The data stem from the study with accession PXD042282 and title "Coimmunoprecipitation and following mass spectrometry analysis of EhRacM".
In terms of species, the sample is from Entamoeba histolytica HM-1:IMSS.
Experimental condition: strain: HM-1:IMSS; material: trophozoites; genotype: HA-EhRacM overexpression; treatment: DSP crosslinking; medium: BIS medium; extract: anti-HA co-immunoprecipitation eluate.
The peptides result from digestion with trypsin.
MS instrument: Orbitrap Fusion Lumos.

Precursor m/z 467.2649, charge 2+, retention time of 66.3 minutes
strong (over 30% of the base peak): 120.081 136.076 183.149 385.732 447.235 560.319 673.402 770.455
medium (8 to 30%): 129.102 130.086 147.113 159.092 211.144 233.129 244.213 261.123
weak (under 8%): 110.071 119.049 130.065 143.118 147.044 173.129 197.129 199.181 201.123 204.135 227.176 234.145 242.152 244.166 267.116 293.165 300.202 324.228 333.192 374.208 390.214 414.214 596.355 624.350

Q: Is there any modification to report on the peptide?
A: None to report.

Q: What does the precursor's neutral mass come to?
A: 932.515 Da, from (m/z − 1.00728) × 2.

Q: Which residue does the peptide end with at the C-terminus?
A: Lysine, K.

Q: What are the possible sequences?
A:
#1 YPLLGGWK | 0.99

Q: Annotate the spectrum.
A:
  129.102 y1-18
  130.086 y1-17
  136.076 immonium Y
  147.113 y1
  159.092 immonium W
  183.149 internal PL-28
  199.181 internal LL-28
  211.144 internal PL
  227.176 internal LL
  233.129 a2
  261.123 b2
  324.228 internal PLL
  333.192 y2
  374.208 b3
  385.732 y7(2+)
  390.214 y3
  414.214 internal LGGW
  447.235 y4
  560.319 y5
  624.350 internal PLLGGW
  673.402 y6
  770.455 y7

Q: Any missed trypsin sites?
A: No.

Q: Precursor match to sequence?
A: Error +3.5 ppm vs. calculated m/z 467.2633.

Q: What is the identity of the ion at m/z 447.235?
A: m/z 447.235 is identified as y4, representing the last 4 residues (GGWK), charge 1+.

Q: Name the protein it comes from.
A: Dolichyl-diphosphooligosaccharide--protein glycosyltransferase subunit 1 (EHI_093790, C4LYH0), residues 281 to 288; it is shared, with other genes numbering 1.